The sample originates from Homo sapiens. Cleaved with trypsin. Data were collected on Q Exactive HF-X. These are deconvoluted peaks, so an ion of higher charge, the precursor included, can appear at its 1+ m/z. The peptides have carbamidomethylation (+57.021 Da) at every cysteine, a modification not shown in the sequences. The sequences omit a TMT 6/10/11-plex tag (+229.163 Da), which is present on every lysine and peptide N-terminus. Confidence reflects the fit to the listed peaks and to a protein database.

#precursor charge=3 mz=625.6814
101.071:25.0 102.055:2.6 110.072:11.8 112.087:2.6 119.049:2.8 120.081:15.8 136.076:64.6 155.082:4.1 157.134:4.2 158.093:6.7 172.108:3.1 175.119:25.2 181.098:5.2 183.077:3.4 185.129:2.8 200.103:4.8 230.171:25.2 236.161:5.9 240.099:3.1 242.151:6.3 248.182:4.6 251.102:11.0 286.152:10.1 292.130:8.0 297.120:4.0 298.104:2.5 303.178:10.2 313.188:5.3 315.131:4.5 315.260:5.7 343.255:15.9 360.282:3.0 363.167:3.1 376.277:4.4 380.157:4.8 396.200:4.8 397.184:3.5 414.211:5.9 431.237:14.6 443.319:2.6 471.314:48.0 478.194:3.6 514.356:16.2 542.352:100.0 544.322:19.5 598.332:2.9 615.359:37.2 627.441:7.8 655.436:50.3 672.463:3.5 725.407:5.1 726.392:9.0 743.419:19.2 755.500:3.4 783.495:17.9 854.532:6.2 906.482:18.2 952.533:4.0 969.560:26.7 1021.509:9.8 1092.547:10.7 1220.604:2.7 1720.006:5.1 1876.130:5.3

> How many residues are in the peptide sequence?
It contains 14 residues.

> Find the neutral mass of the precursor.
Subtract 1.00728 from the m/z and multiply the result by 3: 1874.022 Da.

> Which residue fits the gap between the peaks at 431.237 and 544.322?
A gap of 113.085 fits leucine or isoleucine (L/I), residue mass 113.084.

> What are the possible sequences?
LQALQADYQALQQR [99%]

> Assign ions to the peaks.
175.119 -> y1 | 303.178 -> y2 | 431.237 -> y3 | 544.322 -> y4 | 615.359 -> y5 | 743.419 -> y6 | 906.482 -> y7 | 1021.509 -> y8 | 1092.547 -> y9 | 1220.604 -> y10 | 343.255 -> b1 | 471.314 -> b2 | 542.352 -> b3 | 655.436 -> b4 | 783.495 -> b5 | 854.532 -> b6 | 969.560 -> b7 | 158.093 -> y1-NH3 | 286.152 -> y2-NH3 | 414.211 -> y3-NH3 | 598.332 -> y5-NH3 | 726.392 -> y6-NH3 | 952.533 -> b7-NH3 | 315.260 -> a1 | 443.319 -> a2 | 514.356 -> a3 | 627.441 -> a4 | 755.500 -> a5 | 157.134 -> int(AL-CO) | 172.108 -> int(QA-CO) | 185.129 -> int(AL) | 200.103 -> int(QA) | 242.151 -> int(LQ) | 292.130 -> int(YQ) | 313.188 -> int(QAL) | 315.131 -> int(QAD) | 363.167 -> int(YQA) | 478.194 -> int(QADY) | 101.071 -> imm Q | 112.087 -> imm R-NH3 | 136.076 -> imm Y | 230.171 -> intact tag